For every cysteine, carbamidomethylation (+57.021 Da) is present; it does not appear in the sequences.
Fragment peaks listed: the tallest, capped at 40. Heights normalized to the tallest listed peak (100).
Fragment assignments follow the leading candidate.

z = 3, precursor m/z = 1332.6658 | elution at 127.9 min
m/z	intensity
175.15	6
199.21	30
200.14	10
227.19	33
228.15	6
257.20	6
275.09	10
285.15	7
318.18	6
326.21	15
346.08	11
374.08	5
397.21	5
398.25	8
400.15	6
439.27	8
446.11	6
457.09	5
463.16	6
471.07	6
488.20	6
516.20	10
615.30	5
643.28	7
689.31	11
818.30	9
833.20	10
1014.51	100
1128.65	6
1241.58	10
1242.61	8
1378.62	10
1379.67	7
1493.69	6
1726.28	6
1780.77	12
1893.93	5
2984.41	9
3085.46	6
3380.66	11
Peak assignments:
* 175.15 = y1
* 199.21 = a2 or b4^2+
* 227.19 = b2
* 318.18 = y2-NH3
* 326.21 = b3
* 397.21 = b4
* 446.11 = y3-NH3
* 463.16 = y3
* 643.28 = a7
* 689.31 = y5
* 818.30 = y6
* 1014.51 = y8
* 1241.58 = y10
* 1242.61 = y10 isotope
* 1378.62 = y11
* 1379.67 = y11 isotope
* 1780.77 = y14
* 1893.93 = y15
Matches: {"IIVACGGAVATSTMAAEEIKELCQNHNIPVELIQCR": "90%"}
Mass error: +0.5 ppm
Explained intensity: 64%
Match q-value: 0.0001
Source protein: PTS system galactitol-specific EIIB component (gatB, P37188)
Residues: 5-40
Organism: Escherichia coli

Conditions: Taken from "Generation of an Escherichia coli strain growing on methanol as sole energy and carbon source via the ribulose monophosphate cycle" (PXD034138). Species of origin: Escherichia coli. Conditions of this sample: material: cells. Proteolysis: trypsin. Source instrument: Orbitrap Fusion Lumos. MS2 resolution: low (0.5 m/z tolerance).